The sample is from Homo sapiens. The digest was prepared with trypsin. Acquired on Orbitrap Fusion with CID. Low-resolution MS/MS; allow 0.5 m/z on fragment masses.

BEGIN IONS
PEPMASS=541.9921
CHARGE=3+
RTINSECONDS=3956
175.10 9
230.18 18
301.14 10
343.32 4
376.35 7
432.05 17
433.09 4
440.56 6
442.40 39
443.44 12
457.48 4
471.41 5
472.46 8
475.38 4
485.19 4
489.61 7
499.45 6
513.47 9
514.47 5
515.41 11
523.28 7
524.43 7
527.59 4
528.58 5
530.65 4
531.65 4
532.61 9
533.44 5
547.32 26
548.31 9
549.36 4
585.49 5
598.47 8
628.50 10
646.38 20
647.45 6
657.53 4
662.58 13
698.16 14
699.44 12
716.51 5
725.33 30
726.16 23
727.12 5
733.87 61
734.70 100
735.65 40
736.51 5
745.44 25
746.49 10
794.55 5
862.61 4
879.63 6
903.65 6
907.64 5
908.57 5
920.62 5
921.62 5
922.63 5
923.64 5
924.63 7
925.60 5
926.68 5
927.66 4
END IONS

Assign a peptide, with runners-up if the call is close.
[TMT6plex]-AMDVVYALK[TMT6plex]R
Assignment confidence: very high
Other contenders: n/a

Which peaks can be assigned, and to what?
- 442.40: y9^3+
- 725.33: b9^2+
- 547.32: b3
- 745.44: b5
- 646.38: b4
- 662.58: y9^2+
- 699.44: y4-NH3
- 515.41: y2-NH3
- 301.14: b1
- 746.49: b5 iso1
- 628.50: y3-NH3
- 175.10: y1
- 548.31: b3 iso1
- 647.45: b4 iso1
- 879.63: y5
- 716.51: y4
- 862.61: y5-NH3